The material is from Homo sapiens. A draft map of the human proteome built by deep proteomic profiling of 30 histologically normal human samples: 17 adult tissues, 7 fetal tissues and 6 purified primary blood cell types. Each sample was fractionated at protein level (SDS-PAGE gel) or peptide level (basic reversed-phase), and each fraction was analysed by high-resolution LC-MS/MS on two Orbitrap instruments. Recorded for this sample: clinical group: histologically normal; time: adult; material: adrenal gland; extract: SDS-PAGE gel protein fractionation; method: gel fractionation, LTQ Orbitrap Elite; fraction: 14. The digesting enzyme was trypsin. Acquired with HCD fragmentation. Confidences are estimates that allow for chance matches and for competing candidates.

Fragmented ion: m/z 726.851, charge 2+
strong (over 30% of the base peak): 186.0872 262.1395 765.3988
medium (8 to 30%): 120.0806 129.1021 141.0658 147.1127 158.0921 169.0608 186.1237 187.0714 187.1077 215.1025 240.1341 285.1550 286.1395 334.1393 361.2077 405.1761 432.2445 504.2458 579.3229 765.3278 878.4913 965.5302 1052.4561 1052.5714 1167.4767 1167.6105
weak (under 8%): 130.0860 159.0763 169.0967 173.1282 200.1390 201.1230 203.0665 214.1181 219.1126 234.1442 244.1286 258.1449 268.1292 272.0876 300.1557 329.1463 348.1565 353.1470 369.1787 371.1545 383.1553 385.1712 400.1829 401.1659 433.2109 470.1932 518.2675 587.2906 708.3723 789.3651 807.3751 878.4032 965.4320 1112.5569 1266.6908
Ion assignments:
| m/z | ion |
|---|---|
| 120.0806 | imm(F) |
| 129.1021 | y_1-18 |
| 130.0860 | y_1-17 |
| 147.1127 | y_1 |
| 159.0763 | a_2 |
| 169.0608 | b_2-18 |
| 187.0714 | b_2 |
| 244.1286 | y_2-18 |
| 258.1449 | a_3 |
| 262.1395 | y_2 |
| 268.1292 | b_3-18 |
| 286.1395 | b_3 |
| 300.1557 | internal-IGE |
| 334.1393 | internal-GEF |
| 348.1565 | internal-EFA |
| 361.2077 | y_3 |
| 383.1553 | b_4-18 |
| 401.1659 | b_4 |
| 405.1761 | internal-GEFA |
| 432.2445 | y_4 |
| 433.2109 | internal-FAVD |
Top candidate: AN(+0.98)VDSSIGEFAVDK
Match probability: 55%
Lower-ranked matches: ANVDSSIGEFAVDK selected as M+1 (40%)
From protein: Steroid 17-alpha-hydroxylase/17,20 lyase (CYP17A1, P05093)